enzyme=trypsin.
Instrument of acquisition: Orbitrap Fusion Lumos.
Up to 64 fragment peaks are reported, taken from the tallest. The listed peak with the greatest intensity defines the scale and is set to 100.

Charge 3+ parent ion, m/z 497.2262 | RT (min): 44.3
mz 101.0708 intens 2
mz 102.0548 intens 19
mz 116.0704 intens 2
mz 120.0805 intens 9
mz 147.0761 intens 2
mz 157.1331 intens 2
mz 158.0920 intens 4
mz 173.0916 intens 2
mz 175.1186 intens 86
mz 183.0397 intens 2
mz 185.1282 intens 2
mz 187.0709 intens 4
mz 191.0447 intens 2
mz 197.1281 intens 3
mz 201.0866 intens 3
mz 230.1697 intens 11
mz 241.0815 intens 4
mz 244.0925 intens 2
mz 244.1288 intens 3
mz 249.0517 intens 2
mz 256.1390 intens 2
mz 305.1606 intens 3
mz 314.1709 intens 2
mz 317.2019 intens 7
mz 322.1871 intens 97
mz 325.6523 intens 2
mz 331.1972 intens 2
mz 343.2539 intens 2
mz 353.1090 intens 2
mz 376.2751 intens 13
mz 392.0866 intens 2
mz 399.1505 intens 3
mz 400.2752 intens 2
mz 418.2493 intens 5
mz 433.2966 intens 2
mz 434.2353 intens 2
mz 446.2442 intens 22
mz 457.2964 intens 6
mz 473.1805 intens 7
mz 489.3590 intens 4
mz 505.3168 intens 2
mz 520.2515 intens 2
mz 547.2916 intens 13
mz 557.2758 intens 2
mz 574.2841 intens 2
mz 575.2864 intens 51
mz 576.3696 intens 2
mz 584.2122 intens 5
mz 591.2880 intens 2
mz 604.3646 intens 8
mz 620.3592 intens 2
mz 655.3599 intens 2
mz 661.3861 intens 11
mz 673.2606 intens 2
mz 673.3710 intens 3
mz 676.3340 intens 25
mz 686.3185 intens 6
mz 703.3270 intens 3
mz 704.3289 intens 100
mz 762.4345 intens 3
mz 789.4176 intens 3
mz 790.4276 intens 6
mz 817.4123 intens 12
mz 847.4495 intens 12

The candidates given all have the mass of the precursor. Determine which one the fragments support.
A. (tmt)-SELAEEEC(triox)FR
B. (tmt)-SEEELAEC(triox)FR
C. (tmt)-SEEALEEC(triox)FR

It is B, (tmt)-SEEELAEC(triox)FR.

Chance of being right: 90%
Peaks accounted for: 175.1186 -> y1 +R; 322.1871 -> y2 +F; 473.1805 -> y3 +C(triox); 673.2606 -> y5 +AE; 317.2019 -> b1 +(tmt)-S; 446.2442 -> b2 +E; 575.2864 -> b3 +E; 704.3289 -> b4 +E; 817.4123 -> b5 +L; 158.0920 -> y1-NH3; 305.1606 -> y2-NH3; 584.2122 -> y4-H2O; 557.2758 -> b3-H2O; 686.3185 -> b4-H2O; 418.2493 -> a2; 547.2916 -> a3; 676.3340 -> a4; 789.4176 -> a5; 157.1331 -> int(LA-CO); 173.0916 -> int(AE-CO); 185.1282 -> int(LA); 201.0866 -> int(AE); 314.1709 -> int(ELA); 102.0548 -> Imm-E; 120.0805 -> Imm-F; 230.1697 -> cleaved tag